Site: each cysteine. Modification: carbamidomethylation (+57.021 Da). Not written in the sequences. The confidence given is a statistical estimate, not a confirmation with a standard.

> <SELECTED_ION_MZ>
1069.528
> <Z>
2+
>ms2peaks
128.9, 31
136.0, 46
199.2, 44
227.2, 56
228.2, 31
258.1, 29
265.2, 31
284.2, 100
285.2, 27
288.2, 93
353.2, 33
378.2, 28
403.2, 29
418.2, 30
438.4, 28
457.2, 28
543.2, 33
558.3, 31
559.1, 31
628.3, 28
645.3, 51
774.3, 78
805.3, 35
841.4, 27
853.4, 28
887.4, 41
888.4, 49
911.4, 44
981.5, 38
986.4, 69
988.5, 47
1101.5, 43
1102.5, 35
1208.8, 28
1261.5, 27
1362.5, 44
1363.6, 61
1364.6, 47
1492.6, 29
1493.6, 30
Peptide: ILGVTYETCDVLENQDIR (confident)
Modifications: only the fixed ones
Chemical formula: C91H148N24O33S
Theoretical neutral mass: 2137.0361 Da
Matched intensity: 50%
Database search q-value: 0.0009
Precursor neutral mass: 2137.041 Da
Peptide ends: one end was not made by the enzyme
Order not shown by the fragments: V4-E7, N14-Q15, I17-R18
Peak labels:
imm Y: 136.0
a2: 199.2
b2: 227.2
b3: 284.2
y2: 288.2
y3: 403.2
y5-17: 628.3
y5: 645.3
y6: 774.3
y7: 887.4
y8: 986.4
y9: 1101.5
y9+i: 1102.5
y10: 1261.5
y11: 1362.5
b13: 1493.6

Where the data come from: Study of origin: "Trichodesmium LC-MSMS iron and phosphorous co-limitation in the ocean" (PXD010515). Species sampled: Trichodesmium erythraeum IMS101. Sample conditions: strain: IMS101. Proteins were proteolysed with trypsin. The experiment used Orbitrap Fusion as its mass spectrometer. Fragments were measured at unit resolution, so match them within 0.5 m/z.